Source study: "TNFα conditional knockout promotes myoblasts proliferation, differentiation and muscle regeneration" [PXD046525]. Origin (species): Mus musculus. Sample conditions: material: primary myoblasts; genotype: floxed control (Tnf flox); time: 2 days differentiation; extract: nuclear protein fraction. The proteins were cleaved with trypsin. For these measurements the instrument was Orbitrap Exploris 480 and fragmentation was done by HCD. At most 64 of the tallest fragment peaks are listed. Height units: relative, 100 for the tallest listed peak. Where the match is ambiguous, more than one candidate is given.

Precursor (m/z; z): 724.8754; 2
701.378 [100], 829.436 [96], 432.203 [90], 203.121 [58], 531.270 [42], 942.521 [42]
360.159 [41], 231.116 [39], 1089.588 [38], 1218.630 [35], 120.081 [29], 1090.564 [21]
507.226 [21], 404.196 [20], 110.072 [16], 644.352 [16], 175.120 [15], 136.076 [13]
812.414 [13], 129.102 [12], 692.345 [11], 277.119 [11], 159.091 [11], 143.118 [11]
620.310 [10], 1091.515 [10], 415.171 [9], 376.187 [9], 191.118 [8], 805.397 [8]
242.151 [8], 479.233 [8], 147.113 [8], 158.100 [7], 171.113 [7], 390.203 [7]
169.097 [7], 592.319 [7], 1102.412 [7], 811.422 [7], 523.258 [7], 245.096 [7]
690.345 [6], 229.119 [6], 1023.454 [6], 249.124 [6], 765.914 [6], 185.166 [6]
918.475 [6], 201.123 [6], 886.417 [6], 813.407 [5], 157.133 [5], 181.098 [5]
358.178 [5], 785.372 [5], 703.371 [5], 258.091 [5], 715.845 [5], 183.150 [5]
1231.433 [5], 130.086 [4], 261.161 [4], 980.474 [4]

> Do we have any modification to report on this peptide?
Yes, the peptide is modified: carbamidomethylation on C11.

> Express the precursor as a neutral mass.
First m/z − 1.00728, then × 2: 1447.736 Da.

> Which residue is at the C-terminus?
Residue: arginine (R).

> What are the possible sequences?
MVEFLQGIVPC[Carbamidomethyl]R
How sure: secure, 99%

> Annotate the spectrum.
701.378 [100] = y6, 829.436 [96] = y7, 432.203 [90] = y3, 203.121 [58] = a2, 531.270 [42] = y4, 942.521 [42] = y8
360.159 [41] = b3, 231.116 [39] = b2, 1089.588 [38] = y9, 1218.630 [35] = y10, 120.081 [29] = immonium F, 1090.564 [21] = unknown
507.226 [21] = b4, 404.196 [20] = unknown, 110.072 [16] = unknown, 644.352 [16] = y5, 175.120 [15] = y1, 136.076 [13] = unknown
812.414 [13] = y7-17, 129.102 [12] = unknown, 692.345 [11] = unknown, 277.119 [11] = int(EF), 159.091 [11] = unknown, 143.118 [11] = int(GI-28)
620.310 [10] = b5, 1091.515 [10] = unknown, 415.171 [9] = y3-17, 376.187 [9] = int(VEF), 191.118 [8] = unknown, 805.397 [8] = b7
242.151 [8] = int(LQ), 479.233 [8] = a4, 147.113 [8] = unknown, 158.100 [7] = unknown, 171.113 [7] = int(GI), 390.203 [7] = int(EFL)
169.097 [7] = unknown, 592.319 [7] = a5, 1102.412 [7] = unknown, 811.422 [7] = unknown, 523.258 [7] = unknown, 245.096 [7] = unknown
690.345 [6] = unknown, 229.119 [6] = int(VE), 1023.454 [6] = unknown, 249.124 [6] = int(EF-28), 765.914 [6] = unknown, 185.166 [6] = unknown
918.475 [6] = b8, 201.123 [6] = int(VE-28), 886.417 [6] = unknown, 813.407 [5] = unknown, 157.133 [5] = unknown, 181.098 [5] = unknown
358.178 [5] = int(VEF-18), 785.372 [5] = unknown, 703.371 [5] = unknown, 258.091 [5] = int(PC[Carbamidomethyl]), 715.845 [5] = unknown, 183.150 [5] = unknown
1231.433 [5] = unknown, 130.086 [4] = unknown, 261.161 [4] = int(FL), 980.474 [4] = unknown

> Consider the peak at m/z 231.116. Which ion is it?
The signal at m/z 231.116 corresponds to b2, namely the first 2 residues (MV), charge 1+.

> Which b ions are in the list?
b2, b3, b4, b5, b7 and b8.

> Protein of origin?
60S ribosomal export protein NMD3 (Nmd3, Q99L48), residues 208 to 219.

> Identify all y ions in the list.
y1, y3, y4, y5, y6, y7, y8, y9 and y10.